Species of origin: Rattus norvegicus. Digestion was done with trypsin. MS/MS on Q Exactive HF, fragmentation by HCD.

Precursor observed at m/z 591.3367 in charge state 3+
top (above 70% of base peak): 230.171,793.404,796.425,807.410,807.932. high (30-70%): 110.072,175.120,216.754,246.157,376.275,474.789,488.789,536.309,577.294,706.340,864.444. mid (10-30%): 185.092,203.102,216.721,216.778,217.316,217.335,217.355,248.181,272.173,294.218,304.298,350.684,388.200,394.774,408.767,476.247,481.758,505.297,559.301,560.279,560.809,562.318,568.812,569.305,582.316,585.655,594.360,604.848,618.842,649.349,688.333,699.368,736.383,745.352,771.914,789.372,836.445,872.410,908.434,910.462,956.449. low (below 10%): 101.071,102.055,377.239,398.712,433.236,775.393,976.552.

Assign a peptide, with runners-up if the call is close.
[TMT6plex]-K[TMT6plex]QTC[Carbamidomethyl]PYC[Carbamidomethyl]K[TMT6plex]
Reliability: very likely

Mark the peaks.
101.071 imm(Q), 230.171 cleaved tag, 294.218 b1++, 376.275 y1, 398.712 y4++, 408.767 b3++, 488.789 b4++, 536.309 y2, 585.655 p-NH3+++, 618.842 b6++, 699.368 y3, 796.425 y4, 956.449 y5, 976.552 b4